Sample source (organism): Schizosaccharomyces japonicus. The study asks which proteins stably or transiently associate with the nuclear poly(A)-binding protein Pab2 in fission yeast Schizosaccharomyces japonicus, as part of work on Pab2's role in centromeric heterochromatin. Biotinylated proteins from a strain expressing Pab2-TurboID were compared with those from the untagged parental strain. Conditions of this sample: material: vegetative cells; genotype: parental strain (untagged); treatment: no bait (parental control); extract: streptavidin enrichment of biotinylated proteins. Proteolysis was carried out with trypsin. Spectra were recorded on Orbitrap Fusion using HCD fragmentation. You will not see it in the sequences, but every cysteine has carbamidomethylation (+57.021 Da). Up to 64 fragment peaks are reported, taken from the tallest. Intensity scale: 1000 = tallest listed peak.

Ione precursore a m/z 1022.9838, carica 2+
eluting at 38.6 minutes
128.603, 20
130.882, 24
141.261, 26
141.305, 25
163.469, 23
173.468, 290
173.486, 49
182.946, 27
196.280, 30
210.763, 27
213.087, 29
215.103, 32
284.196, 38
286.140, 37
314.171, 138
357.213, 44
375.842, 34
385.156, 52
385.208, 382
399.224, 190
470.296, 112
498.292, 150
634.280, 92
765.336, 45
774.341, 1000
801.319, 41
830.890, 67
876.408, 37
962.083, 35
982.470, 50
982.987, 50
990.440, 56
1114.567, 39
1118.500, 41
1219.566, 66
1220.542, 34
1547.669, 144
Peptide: VDVAIPCATQNEISGDEAR, probability 0.99
Chemical formula: C83H137N25O33S
Calculated mass: 2043.9531 Da
Intensity explained: 75%
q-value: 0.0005
Protein's organism: Schizosaccharomyces japonicus
Peaks accounted for: {"215.103": "b2", "284.196": "internal-VAI", "286.140": "internal-DVA", "314.171": "b3", "357.213": "a4", "385.208": "b4", "399.224": "internal-DVAI", "470.296": "a5", "498.292": "b5", "634.280": "y6", "765.336": "y14-H2O^2+", "774.341": "y14^2+", "830.890": "y15^2+", "876.408": "y8", "990.440": "y9", "1118.500": "y10", "1219.566": "y11", "1547.669": "y14"}